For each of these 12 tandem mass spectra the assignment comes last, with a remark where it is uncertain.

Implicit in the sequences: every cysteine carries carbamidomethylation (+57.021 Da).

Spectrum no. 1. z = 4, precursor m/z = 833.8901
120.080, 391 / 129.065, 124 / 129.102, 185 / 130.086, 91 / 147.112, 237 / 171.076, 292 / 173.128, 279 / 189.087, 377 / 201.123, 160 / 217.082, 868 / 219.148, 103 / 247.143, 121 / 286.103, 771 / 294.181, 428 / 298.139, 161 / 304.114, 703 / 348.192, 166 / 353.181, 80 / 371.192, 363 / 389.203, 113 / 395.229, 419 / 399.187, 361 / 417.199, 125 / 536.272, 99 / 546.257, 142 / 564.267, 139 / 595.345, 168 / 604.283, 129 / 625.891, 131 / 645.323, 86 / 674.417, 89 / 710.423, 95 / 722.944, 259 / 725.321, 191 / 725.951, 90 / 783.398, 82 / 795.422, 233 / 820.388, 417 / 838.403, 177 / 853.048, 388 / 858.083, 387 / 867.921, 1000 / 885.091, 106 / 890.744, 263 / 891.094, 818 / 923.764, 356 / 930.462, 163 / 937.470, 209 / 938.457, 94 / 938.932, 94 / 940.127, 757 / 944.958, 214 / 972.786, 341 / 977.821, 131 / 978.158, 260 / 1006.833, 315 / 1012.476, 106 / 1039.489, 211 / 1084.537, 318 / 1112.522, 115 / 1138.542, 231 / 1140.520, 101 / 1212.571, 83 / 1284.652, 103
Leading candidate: TDSLFVLPSRDDAT[Phospho]PVRDEPMDAESITFK [more likely than not, 75%]; else TDSLFVLPS[Phospho]RDDATPVRDEPMDAESITFK [less likely, 20%]
The peaks do not settle the modification site.
Organism: Homo sapiens
Peaks accounted for, taking the likeliest candidate: y1 +K = 147.112 | y2 +F = 294.181 | y3 +T = 395.229 | y5 +SI = 595.345 | y7 +AE = 795.422 | y10 +PMD = 1138.542 | y15(2+) = 867.921 | y22(3+) = 853.048 | y23(3+) +L = 890.744 | y24(3+) +V = 923.764 | y25(3+) +F = 972.786 | y27(3+) +SL = 1039.489 | b2 +TD = 217.082 | b3 +S = 304.114 | b4 +L = 417.199 | b5 +F = 564.267 | y1-18 = 129.102 | y1-17 = 130.086 | y17-98(2+) = 944.958 | b3-18 = 286.103 | b4-18 = 399.187 | b5-18 = 546.257 | b6-18 = 645.323 | a2 = 189.087 | a4 = 389.203 | a5 = 536.272 | int SL-28 = 173.128 | int SL = 201.123 | int FV-28 = 219.148 | int FV = 247.143 | int SLF = 348.192 | F immonium = 120.080 | y23(3+)+i = 891.094

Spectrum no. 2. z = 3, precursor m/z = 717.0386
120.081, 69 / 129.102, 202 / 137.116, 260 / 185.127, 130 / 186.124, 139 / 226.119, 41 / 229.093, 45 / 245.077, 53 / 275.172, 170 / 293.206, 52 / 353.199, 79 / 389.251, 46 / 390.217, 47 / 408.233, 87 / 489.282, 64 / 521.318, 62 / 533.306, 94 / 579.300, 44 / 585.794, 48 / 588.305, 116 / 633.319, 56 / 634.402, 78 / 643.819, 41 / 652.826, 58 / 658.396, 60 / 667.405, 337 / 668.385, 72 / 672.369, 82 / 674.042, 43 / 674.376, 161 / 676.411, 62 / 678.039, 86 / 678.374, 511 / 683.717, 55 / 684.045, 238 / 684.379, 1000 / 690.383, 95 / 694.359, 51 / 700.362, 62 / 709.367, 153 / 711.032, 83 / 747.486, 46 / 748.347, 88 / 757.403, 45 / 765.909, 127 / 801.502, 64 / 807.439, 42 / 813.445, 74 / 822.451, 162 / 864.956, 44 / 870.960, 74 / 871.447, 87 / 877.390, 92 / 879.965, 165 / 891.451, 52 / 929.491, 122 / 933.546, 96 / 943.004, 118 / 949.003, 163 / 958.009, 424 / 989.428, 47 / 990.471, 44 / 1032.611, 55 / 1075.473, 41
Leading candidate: K[Label:13C(6)15N(2)]GVDLLLEGVQGESS[Phospho]PTR[Label:13C(6)15N(4)]R[Label:13C(6)15N(4)] [more likely than not, 80%]; else K[Label:13C(6)15N(2)]GVDLLLEGVQGES[Phospho]SPTR[Label:13C(6)15N(4)]R[Label:13C(6)15N(4)] [less likely, 15%]
The peaks do not settle the modification site.
Organism: Homo sapiens
Peaks accounted for, taking the likeliest candidate: y1 +R[Label:13C(6)15N(4)] = 185.127 | y4(2+) +PTR[Label:13C(6)15N(4)] = 275.172 | y8 = 989.428 | y15(2+) = 871.447 | b3 +K[Label:13C(6)15N(2)]GV = 293.206 | b4 +D = 408.233 | b5 +L = 521.318 | b6 +L = 634.402 | b7 +L = 747.486 | b9 +EG = 933.546 | b10 +V = 1032.611 | y6-98(2+) = 353.199 | y8-98 = 891.451 | y11-98(2+) = 588.305 | y12-98(2+) = 652.826 | y13-98(2+) = 709.367 | y14-98(2+) = 765.909 | y15-98(2+) = 822.451 | y16-98(2+) = 879.965 | y18-98(2+) = 958.009 | p-98(3+) = 684.379 | p-18(3+) = 711.032

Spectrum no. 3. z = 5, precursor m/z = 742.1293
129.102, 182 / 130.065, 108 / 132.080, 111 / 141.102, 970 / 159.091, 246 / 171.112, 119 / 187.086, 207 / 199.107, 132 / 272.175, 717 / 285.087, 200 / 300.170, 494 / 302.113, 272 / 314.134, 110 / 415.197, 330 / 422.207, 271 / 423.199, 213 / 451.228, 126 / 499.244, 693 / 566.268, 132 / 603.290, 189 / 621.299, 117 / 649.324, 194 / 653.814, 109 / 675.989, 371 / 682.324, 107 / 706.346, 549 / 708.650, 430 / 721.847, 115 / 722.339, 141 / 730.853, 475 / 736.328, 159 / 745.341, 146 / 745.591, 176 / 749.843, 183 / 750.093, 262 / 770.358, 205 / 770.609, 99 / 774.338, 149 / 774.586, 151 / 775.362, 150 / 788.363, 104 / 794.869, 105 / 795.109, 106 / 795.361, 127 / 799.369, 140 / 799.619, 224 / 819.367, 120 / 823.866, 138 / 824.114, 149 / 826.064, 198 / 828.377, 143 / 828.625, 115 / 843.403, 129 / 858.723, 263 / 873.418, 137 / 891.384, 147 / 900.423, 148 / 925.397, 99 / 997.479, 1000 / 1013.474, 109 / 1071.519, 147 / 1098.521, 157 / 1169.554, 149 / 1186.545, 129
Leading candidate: none found

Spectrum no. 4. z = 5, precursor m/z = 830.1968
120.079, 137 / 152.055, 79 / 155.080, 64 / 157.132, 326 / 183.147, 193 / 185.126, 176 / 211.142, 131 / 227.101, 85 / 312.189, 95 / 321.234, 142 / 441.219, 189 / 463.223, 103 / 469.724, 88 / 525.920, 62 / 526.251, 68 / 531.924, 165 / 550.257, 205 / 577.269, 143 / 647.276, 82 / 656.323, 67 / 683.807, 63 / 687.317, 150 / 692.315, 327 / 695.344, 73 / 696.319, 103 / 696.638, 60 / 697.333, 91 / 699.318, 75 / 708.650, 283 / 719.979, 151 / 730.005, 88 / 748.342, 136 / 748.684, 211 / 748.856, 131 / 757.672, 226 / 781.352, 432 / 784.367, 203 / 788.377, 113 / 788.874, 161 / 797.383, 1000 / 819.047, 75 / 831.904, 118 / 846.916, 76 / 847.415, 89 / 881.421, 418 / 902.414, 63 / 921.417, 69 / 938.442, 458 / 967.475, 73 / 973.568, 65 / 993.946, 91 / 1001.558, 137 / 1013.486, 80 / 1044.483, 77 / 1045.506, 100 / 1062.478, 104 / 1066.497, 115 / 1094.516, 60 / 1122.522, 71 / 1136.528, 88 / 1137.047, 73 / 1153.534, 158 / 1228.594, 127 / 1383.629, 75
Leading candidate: no confident match

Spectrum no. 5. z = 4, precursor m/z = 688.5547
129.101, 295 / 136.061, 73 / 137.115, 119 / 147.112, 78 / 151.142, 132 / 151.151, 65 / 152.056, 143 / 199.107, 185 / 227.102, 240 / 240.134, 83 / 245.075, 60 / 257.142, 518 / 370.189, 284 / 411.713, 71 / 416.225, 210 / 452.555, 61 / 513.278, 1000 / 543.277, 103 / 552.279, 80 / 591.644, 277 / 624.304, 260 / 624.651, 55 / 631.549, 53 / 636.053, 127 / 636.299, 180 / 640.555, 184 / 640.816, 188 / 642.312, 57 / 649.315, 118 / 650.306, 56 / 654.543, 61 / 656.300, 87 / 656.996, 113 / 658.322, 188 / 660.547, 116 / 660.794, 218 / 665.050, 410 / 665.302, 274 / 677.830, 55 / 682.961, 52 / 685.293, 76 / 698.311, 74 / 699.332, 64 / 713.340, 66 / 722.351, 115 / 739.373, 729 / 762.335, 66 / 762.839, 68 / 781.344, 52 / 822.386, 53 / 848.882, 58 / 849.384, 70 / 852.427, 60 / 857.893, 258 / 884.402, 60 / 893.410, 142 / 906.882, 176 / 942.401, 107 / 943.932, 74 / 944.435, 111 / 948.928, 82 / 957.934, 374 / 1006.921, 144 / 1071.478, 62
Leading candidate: RREEGPPPPS[Phospho]PDGASSDAEPEPPSGR [almost certain, 99%]
Modified residues: phosphorylation on S10; Share of listed intensity explained: 55%; Organism: Homo sapiens
Peaks accounted for: y4 = 416.225 | y5 +P = 513.278 | y5(2+) = 257.142 | y6 +E = 642.312 | y7 +P = 739.373 | y7(2+) = 370.189 | y13(2+) = 650.306 | b7(2+) = 411.713 | b12(2+) = 698.311 | b14(2+) +GA = 762.335 | b16(2+) +SS = 849.384 | b17(2+) +D = 906.882 | b18(2+) +A = 942.401 | b19(2+) +E = 1006.921 | y6-18 = 624.304 | y7-17 = 722.351 | b10-98(2+) = 543.277 | b12-98(2+) = 649.315 | b13-98(2+) = 677.830 | b14-98(2+) = 713.340 | b17-98(2+) = 857.893 | b18-98(2+) = 893.410 | b19-98(2+) = 957.934 | int EP-28 = 199.107 | int EP = 227.102 | b14(2+)+i = 762.839

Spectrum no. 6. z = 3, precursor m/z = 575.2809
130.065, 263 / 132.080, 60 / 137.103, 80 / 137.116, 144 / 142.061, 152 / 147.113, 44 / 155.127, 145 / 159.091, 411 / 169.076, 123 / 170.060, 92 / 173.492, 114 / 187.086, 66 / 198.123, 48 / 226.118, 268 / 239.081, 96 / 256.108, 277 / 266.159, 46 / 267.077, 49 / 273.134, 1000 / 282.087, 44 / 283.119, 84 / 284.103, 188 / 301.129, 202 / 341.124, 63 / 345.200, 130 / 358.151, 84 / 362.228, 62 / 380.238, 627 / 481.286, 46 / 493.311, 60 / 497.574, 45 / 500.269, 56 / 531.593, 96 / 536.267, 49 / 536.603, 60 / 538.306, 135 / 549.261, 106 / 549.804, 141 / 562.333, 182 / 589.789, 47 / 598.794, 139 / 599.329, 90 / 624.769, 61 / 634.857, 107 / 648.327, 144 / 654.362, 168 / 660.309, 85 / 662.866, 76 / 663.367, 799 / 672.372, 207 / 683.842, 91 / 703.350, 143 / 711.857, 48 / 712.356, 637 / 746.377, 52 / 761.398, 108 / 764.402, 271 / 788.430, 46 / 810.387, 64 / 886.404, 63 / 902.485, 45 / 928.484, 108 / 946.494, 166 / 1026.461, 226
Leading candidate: NWGAVVR[Label:13C(6)15N(4)]S[Phospho]PEGTPQK[Label:13C(6)15N(2)] [almost certain, 99%]
Modified residues: a heavy SILAC label on R7, phosphorylation on S8 and a heavy SILAC label on K15; Share of listed intensity explained: 63%; Organism: Homo sapiens
Peaks accounted for: y1 +K[Label:13C(6)15N(2)] = 155.127 | y3 +PQ = 380.238 | y4 +T = 481.286 | y5 +G = 538.306 | y7 +PE = 764.402 | y9(2+) +R[Label:13C(6)15N(4)]S[Phospho] = 549.261 | y10(2+) +V = 598.794 | y11(2+) +V = 648.327 | y12(2+) +A = 683.842 | y13(2+) +G = 712.356 | b2 +NW = 301.129 | b3 +G = 358.151 | y1-18 = 137.116 | y2-17 = 266.159 | y3-18 = 362.228 | y9-98(2+) = 500.269 | y10-98(2+) = 549.804 | y10-18(2+) = 589.789 | y12-98(2+) = 634.857 | y13-98(2+) = 663.367 | y13-18(2+) = 703.350 | b2-18 = 283.119 | b2-17 = 284.103 | b3-17 = 341.124 | a2 = 273.134 | int PQ-28 = 198.123 | int PQ = 226.118 | W immonium = 159.091

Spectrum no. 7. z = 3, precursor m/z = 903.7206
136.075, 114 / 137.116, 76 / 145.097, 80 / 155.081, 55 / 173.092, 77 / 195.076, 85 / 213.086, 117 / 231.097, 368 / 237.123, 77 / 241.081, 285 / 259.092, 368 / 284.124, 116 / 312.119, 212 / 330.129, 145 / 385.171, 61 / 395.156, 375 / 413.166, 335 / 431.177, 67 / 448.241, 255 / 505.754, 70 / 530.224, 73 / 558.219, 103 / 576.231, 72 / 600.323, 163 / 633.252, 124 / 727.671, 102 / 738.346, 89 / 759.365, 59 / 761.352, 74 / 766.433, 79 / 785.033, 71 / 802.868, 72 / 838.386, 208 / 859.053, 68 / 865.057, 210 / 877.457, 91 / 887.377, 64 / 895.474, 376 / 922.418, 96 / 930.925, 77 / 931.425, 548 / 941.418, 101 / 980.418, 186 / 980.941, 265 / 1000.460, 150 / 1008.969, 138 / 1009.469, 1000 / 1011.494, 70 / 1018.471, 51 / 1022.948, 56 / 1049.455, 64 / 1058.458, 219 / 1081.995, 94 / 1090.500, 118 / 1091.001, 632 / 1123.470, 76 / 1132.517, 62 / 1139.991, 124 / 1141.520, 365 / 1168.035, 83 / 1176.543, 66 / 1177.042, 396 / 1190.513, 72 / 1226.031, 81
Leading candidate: EEATYGVWAER[Label:13C(6)15N(4)]DS[Phospho]DDER[Label:13C(6)15N(4)]PSFGGK[Label:13C(6)15N(2)] [almost certain, 99%]
Modified residues: a heavy SILAC label on R11, phosphorylation on S13, a heavy SILAC label on R17 and a heavy SILAC label on K23; Share of listed intensity explained: 71%; Organism: Homo sapiens
Peaks accounted for: y6 = 600.323 | y7 +R[Label:13C(6)15N(4)] = 766.433 | y8 +E = 895.474 | y8(2+) = 448.241 | y9(2+) +D = 505.754 | y15(2+) = 887.377 | y16(2+) +W = 980.418 | y18(2+) +GV = 1058.458 | y19(2+) +Y = 1139.991 | y20(2+) +T = 1190.513 | y21(2+) +A = 1226.031 | b2 +EE = 259.092 | b3 +A = 330.129 | b4 +T = 431.177 | y1-18 = 137.116 | y8-18 = 877.457 | y13-98(2+) = 738.346 | y14-98(2+) = 802.868 | y15-98(2+) = 838.386 | y16-98(2+) = 931.425 | y18-98(2+) = 1009.469 | y18-18(2+) = 1049.455 | y19-98(2+) = 1091.001 | y20-98(2+) = 1141.520 | y21-98(2+) = 1177.042 | b2-18 = 241.081 | b3-18 = 312.119 | b4-18 = 413.166 | b5-18 = 576.231 | b6-18 = 633.252 | a2 = 231.097 | int AT-28 = 145.097 | int AT-18 = 155.081 | int AT = 173.092 | Y immonium = 136.075

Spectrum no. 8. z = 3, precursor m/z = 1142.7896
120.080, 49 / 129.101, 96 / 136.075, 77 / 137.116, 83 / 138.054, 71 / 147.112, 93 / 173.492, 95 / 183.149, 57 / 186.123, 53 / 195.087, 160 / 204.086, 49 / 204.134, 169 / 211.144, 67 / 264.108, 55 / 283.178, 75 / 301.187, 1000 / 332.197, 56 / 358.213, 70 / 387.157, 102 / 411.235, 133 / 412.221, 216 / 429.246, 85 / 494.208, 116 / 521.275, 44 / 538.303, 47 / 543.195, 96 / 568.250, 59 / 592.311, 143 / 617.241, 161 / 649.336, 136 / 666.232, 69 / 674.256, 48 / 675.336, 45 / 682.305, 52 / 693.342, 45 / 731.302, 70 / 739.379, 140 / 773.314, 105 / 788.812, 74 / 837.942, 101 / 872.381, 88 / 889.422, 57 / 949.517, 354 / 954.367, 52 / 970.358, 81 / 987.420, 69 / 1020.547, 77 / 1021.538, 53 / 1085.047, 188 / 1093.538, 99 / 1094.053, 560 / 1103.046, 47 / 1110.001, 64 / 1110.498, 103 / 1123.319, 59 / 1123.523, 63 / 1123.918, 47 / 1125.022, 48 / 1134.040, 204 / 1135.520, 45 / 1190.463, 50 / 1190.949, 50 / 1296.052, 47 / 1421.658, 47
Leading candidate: HGS[Phospho]SRS[Phospho]VVDMDLDDTDDGDDNAPLFYQPGK [about even, 40%]; else HGSS[Phospho]RS[Phospho]VVDMDLDDTDDGDDNAPLFYQPGK [less likely, 30%]; else HGS[Phospho]S[Phospho]RSVVDMDLDDTDDGDDNAPLFYQPGK [less likely, 30%]
The peaks do not settle the modification site.
Organism: Homo sapiens
Peaks accounted for, taking the likeliest candidate: y1 +K = 147.112 | y2 +G = 204.134 | y3 +P = 301.187 | y4 +Q = 429.246 | y5 +Y = 592.311 | y6 +F = 739.379 | y8 +PL = 949.517 | y9 +A = 1020.547 | y13 = 1421.658 | b2 +HG = 195.087 | b8 = 970.358 | b9(2+) +D = 543.195 | b11(2+) +MD = 666.232 | y1-18 = 129.101 | y2-18 = 186.123 | y3-18 = 283.178 | y4-18 = 411.235 | y4-17 = 412.221 | b3-98 = 264.108 | b7-98 = 773.314 | b7-98(2+) = 387.157 | b8-98 = 872.381 | b9-98 = 987.420 | b9-98(2+) = 494.208 | b11-98(2+) = 617.241 | b13-98(2+) = 731.302 | b14-98(2+) = 788.812 | b17-98(2+) = 954.367 | int PL-28 = 183.149 | int PL = 211.144 | int PLF = 358.213 | int PLFY = 521.275 | int PLFYQ = 649.336 | F immonium = 120.080 | Y immonium = 136.075 | y9+i = 1021.538

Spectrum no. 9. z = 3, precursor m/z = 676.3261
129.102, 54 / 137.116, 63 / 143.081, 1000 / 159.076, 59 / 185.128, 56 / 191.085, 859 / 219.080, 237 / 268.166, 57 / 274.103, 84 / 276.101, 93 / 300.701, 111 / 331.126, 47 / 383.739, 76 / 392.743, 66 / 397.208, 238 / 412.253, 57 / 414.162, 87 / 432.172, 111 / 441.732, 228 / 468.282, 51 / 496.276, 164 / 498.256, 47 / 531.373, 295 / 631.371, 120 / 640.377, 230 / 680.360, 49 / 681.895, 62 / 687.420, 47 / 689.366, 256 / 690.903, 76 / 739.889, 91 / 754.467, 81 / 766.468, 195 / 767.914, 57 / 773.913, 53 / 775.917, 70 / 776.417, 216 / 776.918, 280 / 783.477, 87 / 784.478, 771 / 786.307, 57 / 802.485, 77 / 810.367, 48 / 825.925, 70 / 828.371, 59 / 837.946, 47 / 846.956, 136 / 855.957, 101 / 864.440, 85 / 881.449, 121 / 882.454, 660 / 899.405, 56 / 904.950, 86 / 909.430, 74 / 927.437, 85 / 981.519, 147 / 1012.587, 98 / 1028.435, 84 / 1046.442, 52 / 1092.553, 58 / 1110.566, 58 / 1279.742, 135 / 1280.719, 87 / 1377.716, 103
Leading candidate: SMGTGDTPGLEVPSS[Phospho]PLR[Label:13C(6)15N(4)]K[Label:13C(6)15N(2)] [almost certain, 98%]
Modified residues: phosphorylation on S15, a heavy SILAC label on R18 and a heavy SILAC label on K19; Share of listed intensity explained: 65%; Organism: Homo sapiens
Peaks accounted for: y4 = 531.373 | y7 +PSS[Phospho] = 882.454 | y7(2+) = 441.732 | y8 +V = 981.519 | y9 +E = 1110.566 | y12 +PGL = 1377.716 | y12(2+) = 689.366 | y13(2+) +T = 739.889 | y17(2+) = 904.950 | b2 +SM = 219.080 | b3 +G = 276.101 | b11 = 1046.442 | y1-18 = 137.116 | y5-18 = 680.360 | y5-98(2+) = 300.701 | y6-98 = 687.420 | y7-98 = 784.478 | y7-18 = 864.440 | y7-98(2+) = 392.743 | y9-98 = 1012.587 | y9-18 = 1092.553 | y12-98 = 1279.742 | y12-98(2+) = 640.377 | y13-98(2+) = 690.903 | y15-98(2+) = 776.918 | y17-98(2+) = 855.957 | b9-18 = 786.307 | b11-18 = 1028.435 | a2 = 191.085 | int GT = 159.076 | int PGL = 268.166 | int TGD = 274.103 | int GTGD = 331.126 | int PGLE = 397.208 | int PGLEV = 496.276

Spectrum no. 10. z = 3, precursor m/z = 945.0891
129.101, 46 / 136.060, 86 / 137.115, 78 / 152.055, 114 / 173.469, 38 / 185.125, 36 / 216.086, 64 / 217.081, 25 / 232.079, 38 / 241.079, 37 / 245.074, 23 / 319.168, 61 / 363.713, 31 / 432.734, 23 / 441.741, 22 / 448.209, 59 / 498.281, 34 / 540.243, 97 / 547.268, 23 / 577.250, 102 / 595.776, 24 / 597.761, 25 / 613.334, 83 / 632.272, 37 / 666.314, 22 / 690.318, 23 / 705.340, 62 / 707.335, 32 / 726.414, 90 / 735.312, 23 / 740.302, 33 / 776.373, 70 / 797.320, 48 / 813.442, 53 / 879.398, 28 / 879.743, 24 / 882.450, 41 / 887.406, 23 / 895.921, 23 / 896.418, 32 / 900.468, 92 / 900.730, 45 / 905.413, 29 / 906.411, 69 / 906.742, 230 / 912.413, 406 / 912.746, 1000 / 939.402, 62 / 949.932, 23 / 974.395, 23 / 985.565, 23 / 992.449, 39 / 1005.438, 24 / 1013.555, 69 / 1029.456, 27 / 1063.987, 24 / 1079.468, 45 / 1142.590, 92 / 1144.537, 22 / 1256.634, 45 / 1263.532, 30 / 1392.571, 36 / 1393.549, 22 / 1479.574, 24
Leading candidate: RASQGLLSSIENSES[Phospho]DSSEAKEEGSR [highly likely, 90%]; else RASQGLLSSIENS[Phospho]ESDSSEAKEEGSR [less likely, 10%]
The peaks do not settle the modification site.
Modified residues: phosphorylation on S15; Share of listed intensity explained: 69%; Organism: Homo sapiens
Peaks accounted for, taking the likeliest candidate: y3 +GSR = 319.168 | y4 +E = 448.209 | y5 +E = 577.250 | y6 +K = 705.340 | y7 +A = 776.373 | y8 +E = 905.413 | y9 +S = 992.449 | y10 +S = 1079.468 | y10(2+) = 540.243 | y11(2+) +D = 597.761 | b6 = 613.334 | b7 +L = 726.414 | b7(2+) = 363.713 | b8 +S = 813.442 | b9 +S = 900.468 | b10 +I = 1013.555 | b11 +E = 1142.590 | b12 +N = 1256.634 | y8-18 = 887.406 | y12-98 = 1263.532 | y12-98(2+) = 632.272 | y13-98 = 1392.571 | y14-98 = 1479.574 | y14-98(2+) = 740.302 | y15-98(2+) = 797.320 | b9-18 = 882.450 | b9-18(2+) = 441.741 | b10-18(2+) = 498.281 | b22-98(2+) = 1144.537 | a10 = 985.565 | p-98(3+) = 912.413 | p-17(3+) = 939.402 | int SE = 217.081 | p-98(3+)+i = 912.746

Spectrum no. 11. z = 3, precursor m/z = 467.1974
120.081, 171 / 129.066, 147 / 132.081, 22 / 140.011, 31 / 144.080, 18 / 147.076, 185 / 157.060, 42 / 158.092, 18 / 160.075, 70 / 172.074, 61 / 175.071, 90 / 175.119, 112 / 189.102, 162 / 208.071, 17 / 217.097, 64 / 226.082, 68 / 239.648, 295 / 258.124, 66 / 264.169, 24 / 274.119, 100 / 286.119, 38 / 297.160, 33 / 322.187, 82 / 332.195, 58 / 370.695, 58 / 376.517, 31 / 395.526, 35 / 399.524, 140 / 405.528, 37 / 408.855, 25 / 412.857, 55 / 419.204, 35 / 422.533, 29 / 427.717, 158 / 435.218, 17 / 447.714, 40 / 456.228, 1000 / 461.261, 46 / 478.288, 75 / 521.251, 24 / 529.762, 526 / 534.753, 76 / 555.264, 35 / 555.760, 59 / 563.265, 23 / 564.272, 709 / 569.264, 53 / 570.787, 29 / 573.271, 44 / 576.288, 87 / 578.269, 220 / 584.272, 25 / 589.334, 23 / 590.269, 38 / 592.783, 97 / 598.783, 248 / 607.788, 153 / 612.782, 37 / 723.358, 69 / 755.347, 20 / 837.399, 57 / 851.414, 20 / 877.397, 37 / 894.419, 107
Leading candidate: SSS[Phospho]FGNFDRFR [highly likely, 85%]; else SS[Phospho]SFGNFDRFR [less likely, 10%]
The peaks do not settle the modification site.
Modified residues: phosphorylation on S3; Share of listed intensity explained: 65%; Organism: Homo sapiens
Peaks accounted for, taking the likeliest candidate: y1 +R = 175.119 | y2 +F = 322.187 | y3 +R = 478.288 | y3(2+) = 239.648 | y4(2+) +D = 297.160 | y5(2+) +F = 370.695 | y6(2+) +N = 427.717 | y7(2+) +G = 456.228 | y8(2+) +F = 529.762 | b2 +SS = 175.071 | y1-17 = 158.092 | y3-17 = 461.261 | y4-17 = 576.288 | y5-17 = 723.358 | y6-17 = 837.399 | y6-17(2+) = 419.204 | y7-17 = 894.419 | y7-17(2+) = 447.714 | y8-17(2+) = 521.251 | y9-98(2+) = 564.272 | y10-98(2+) = 607.788 | b2-18 = 157.060 | a2 = 147.076 | int GN-28 = 144.080 | int GN = 172.074 | F immonium = 120.081

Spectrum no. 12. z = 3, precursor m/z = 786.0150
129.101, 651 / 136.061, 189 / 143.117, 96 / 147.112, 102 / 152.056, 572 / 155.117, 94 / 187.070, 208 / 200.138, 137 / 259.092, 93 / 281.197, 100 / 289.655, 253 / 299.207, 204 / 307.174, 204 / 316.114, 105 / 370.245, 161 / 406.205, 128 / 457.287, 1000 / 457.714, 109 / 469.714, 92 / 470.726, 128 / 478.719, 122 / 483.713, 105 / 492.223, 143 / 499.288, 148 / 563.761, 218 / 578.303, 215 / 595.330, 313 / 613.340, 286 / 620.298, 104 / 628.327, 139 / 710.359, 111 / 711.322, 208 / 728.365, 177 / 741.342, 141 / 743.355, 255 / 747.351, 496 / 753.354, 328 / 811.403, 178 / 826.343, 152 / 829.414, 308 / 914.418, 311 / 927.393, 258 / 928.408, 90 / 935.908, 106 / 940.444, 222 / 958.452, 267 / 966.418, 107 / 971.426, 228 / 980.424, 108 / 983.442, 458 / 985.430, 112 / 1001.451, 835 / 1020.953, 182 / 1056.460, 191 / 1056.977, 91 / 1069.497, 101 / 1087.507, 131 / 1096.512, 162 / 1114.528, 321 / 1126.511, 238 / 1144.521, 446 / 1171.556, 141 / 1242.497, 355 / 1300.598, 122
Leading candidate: KAVAEEDNGSIGEETDSS[Phospho]PGRK [highly likely, 90%]; else KAVAEEDNGSIGEETDS[Phospho]SPGRK [less likely, 5%]
The peaks do not settle the modification site.
Modified residues: phosphorylation on S18; Share of listed intensity explained: 64%; Organism: Homo sapiens
Peaks accounted for, taking the likeliest candidate: y1 +K = 147.112 | y4 +PGR = 457.287 | y6 +SS[Phospho] = 711.322 | y7 +D = 826.343 | y8 +T = 927.393 | y11 +GEE = 1242.497 | b2 +KA = 200.138 | b3 +V = 299.207 | b4 +A = 370.245 | b5 +E = 499.288 | b6 +E = 628.327 | b7 +D = 743.355 | b9 +NG = 914.418 | b9(2+) = 457.714 | b10 +S = 1001.451 | b11 +I = 1114.528 | b12 +G = 1171.556 | b13 +E = 1300.598 | y1-18 = 129.101 | y6-98 = 613.340 | y6-98(2+) = 307.174 | y7-98 = 728.365 | y8-98 = 829.414 | y9-98 = 958.452 | y10-98 = 1087.507 | y11-98 = 1144.521 | y19-98(2+) = 980.424 | b3-18 = 281.197 | b10-18 = 983.442 | b10-18(2+) = 492.223 | b11-18 = 1096.512 | p-98(3+) = 753.354 | int GE = 187.070 | int EE = 259.092 | int GEE = 316.114 | y8+i = 928.408

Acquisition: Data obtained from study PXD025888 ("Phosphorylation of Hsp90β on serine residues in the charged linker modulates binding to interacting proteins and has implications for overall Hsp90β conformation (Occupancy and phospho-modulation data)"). The sample was obtained from Homo sapiens. Acquisition instrument: Orbitrap Fusion.